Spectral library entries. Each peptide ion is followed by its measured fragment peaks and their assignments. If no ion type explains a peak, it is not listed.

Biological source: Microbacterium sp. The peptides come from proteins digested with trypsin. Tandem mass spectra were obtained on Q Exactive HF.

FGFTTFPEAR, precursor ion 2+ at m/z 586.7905
120.081 ... 100 [Imm-F]
175.119 ... 8 [y1]
177.103 ... 7 [a2]
205.098 ... 9 [b2]
246.156 ... 15 [y2]
472.253 ... 20 [y4]
619.323 ... 5 [y5]
720.368 ... 19 [y6]
821.418 ... 16 [y7]
Probability correct: 99%

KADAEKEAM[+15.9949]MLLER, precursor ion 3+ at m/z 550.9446
157.110 ... 6 [y1-H2O]
175.119 ... 100 [y1]
183.113 ... 22 [b2-NH3]
200.141 ... 20 [b2]
258.108 ... 23 [ADA internal]
304.163 ... 27 [y2]
315.167 ... 17 [b3]
369.176 ... 9 [b4-NH3]
417.246 ... 65 [y3]
515.245 ... 9 [b5]
530.328 ... 50 [y4]
643.347 ... 7 [b6]
661.368 ... 72 [y5]
744.404 ... 38 [y6-CH4SO]
754.365 ... 8 [b7-H2O]
808.407 ... 16 [y6]
815.442 ... 64 [y7-CH4SO]
879.446 ... 27 [y7]
944.486 ... 48 [y8-CH4SO]
1008.482 ... 38 [y8]
1072.580 ... 11 [y9-CH4SO]
1136.588 ... 7 [y9]
Probability correct: 98%

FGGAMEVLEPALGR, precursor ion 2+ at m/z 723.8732
104.053 ... 11 [Imm-M]
120.081 ... 63 [Imm-F]
175.120 ... 20 [y1]
186.087 ... 8 [GGA internal]
205.099 ... 17 [b2]
232.140 ... 9 [y2]
261.091 ... 19 [ME internal]
262.118 ... 56 [b3]
305.162 ... 27 [a4]
333.156 ... 32 [b4]
496.286 ... 6 [y5-NH3]
513.314 ... 100 [y5]
642.356 ... 42 [y6]
755.440 ... 95 [y7]
854.511 ... 75 [y8]
983.552 ... 78 [y9]
1114.596 ... 44 [y10]
Probability correct: 85%
Next best: FGGAMEVLEPGIAR | 10%